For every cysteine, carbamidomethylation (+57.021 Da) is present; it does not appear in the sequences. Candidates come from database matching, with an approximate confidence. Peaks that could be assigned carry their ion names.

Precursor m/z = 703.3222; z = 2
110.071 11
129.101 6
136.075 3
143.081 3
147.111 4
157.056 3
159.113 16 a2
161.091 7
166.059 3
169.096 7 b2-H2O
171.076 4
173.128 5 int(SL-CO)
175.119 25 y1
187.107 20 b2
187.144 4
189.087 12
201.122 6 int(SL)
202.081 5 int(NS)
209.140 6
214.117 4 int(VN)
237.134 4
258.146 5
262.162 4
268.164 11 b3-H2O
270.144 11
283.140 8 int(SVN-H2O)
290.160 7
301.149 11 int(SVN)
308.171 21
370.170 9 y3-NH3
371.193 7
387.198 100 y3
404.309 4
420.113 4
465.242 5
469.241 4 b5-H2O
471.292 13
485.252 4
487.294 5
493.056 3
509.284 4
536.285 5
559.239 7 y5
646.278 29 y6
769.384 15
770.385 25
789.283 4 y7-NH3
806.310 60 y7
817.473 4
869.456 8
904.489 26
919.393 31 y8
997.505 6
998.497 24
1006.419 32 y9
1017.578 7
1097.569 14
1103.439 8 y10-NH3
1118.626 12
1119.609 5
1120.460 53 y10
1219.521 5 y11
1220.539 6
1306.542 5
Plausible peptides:
* VSVNSLCSGDPDR (99%)
Modifications: only the fixed ones; Theoretical neutral mass: 1404.6303 Da; Precursor error: -0.4 ppm; Share of listed intensity explained: 58%; Bonds covered: 9 of 12; Neutral mass: 1404.630 Da

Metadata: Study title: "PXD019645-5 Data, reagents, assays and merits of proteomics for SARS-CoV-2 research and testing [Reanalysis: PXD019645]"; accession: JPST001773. Protease for the digest: trypsin. Recorded on Orbitrap Fusion Lumos.